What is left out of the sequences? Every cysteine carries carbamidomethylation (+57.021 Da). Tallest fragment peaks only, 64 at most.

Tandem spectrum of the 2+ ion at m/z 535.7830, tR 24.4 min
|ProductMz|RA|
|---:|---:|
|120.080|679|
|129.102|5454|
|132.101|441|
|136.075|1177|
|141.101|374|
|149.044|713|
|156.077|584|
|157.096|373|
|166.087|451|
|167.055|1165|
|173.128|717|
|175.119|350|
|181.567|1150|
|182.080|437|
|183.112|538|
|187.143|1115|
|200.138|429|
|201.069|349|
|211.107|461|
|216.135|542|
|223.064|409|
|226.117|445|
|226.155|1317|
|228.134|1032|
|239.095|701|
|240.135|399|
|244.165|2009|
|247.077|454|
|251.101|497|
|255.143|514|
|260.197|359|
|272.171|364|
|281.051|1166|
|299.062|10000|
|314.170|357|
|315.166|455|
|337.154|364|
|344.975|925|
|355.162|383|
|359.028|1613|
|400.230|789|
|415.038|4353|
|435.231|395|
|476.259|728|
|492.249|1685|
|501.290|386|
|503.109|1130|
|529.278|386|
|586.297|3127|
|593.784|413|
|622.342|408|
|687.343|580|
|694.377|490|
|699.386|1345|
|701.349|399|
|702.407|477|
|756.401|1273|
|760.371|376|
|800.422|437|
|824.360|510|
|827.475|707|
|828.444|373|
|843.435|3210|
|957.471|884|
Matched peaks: y1 at 175.12; a2 at 200.14; b2-NH3 at 211.11; internal GAP at 226.12; b2 at 228.13; y2-NH3 at 255.14; y2 at 272.17; b3 at 315.17; b4-NH3 at 355.16; y4 at 400.23; y5 at 529.28; y6 at 586.30; y7 at 699.39; y8 at 756.40; y9 at 843.44; y10 at 957.47
Proposed sequence: LNSGIGEGAPR
Est. probability: 99%
Modifications: none | Calculated mass: 1069.5516 Da | Mass error: -0.2 ppm | Backbone bonds with an ion: 9 of 10 | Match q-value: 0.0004 | From protein: Glutamate receptor ionotropic, NMDA 1 (GRIN1, Q05586) | Protein's organism: Homo sapiens | Observed mass: 1069.551 Da | Peptide ends: one end was not made by the enzyme | Order not shown by the fragments: G8-A9

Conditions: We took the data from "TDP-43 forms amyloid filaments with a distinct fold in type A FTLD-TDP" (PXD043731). This one is from Homo sapiens. Peptides were produced with chymotrypsin as the protease. Acquisition details: instrument Orbitrap Eclipse, fragmentation HCD.